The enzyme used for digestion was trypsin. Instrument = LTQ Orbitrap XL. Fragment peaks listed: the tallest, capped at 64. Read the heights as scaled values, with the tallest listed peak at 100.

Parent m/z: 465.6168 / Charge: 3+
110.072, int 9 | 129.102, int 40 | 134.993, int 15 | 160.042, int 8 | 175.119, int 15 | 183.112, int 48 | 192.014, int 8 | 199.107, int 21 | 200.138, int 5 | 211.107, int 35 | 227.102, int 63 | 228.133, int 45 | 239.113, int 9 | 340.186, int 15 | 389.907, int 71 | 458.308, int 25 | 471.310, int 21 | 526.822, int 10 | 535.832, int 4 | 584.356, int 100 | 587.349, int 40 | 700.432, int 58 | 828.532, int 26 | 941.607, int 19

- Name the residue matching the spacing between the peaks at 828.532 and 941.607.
  Observed 113.075, residue mass 113.084, matched to leucine or isoleucine (L/I).

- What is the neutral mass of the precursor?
  Neutral mass: 1393.829 Da; formula: (m/z − 1.00728) × 3.

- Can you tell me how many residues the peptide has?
  The peptide has 12 residues.

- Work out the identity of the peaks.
  y1	175.119
internal-PE-CO	199.107
a2	200.138
b2-NH3	211.107
internal-PE	227.102
b2	228.133
internal-PEL	340.186
y10³⁺	389.907
y4	458.308
y8²⁺	471.310
y9-H2O²⁺	526.822
y9²⁺	535.832
y10²⁺	584.356
y5	587.349
y6	700.432
y7	828.532
y8	941.607

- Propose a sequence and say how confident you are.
  1. LNPELKIEGLLR: 0.99